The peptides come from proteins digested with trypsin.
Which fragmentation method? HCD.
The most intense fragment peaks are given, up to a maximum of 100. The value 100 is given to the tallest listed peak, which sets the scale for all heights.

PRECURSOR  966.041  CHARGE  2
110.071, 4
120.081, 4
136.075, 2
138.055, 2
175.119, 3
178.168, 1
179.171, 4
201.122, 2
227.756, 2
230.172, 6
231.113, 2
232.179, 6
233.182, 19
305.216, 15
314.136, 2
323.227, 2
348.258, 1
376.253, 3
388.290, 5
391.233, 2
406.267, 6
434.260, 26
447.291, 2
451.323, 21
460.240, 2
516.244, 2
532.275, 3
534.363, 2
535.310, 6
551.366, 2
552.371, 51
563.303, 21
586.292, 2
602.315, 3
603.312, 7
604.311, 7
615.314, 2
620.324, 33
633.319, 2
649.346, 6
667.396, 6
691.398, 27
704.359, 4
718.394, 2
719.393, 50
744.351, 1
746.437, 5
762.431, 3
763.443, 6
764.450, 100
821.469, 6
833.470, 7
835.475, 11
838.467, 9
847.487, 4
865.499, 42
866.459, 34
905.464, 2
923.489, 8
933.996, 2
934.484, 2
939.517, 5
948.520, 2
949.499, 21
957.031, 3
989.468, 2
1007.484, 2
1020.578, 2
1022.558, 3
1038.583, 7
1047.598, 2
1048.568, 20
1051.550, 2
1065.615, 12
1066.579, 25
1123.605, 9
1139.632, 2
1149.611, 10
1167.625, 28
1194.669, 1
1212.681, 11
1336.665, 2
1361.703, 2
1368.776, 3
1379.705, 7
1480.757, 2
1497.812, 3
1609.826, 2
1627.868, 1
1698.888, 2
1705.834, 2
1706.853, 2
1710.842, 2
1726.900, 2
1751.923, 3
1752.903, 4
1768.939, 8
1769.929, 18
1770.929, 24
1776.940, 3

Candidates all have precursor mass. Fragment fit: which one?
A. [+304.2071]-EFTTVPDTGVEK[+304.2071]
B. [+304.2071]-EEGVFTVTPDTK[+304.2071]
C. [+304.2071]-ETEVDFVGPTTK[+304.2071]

Option B, [+304.2071]-EEGVFTVTPDTK[+304.2071].

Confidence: 0.99
Annotated peaks:
451.323 → y1
552.371 → y2
667.396 → y3
764.450 → y4
865.499 → y5
1065.615 → y7
1212.681 → y8
1368.776 → y10
1497.812 → y11
434.260 → b1
563.303 → b2
620.324 → b3
719.393 → b4
866.459 → b5
1066.579 → b7
1167.625 → b8
1379.705 → b10
1480.757 → b11
534.363 → y2-18
746.437 → y4-18
847.487 → y5-18
1047.598 → y7-18
1194.669 → y8-18
602.315 → b3-18
949.499 → b6-18
1048.568 → b7-18
1149.611 → b8-18
1361.703 → b10-18
406.267 → a1
535.310 → a2
691.398 → a4
838.467 → a5
1038.583 → a7
1139.632 → a8
957.031 → p-18^2
201.122 → int. TV
314.136 → int. TPD
120.081 → imm(F)
305.216 → tag ion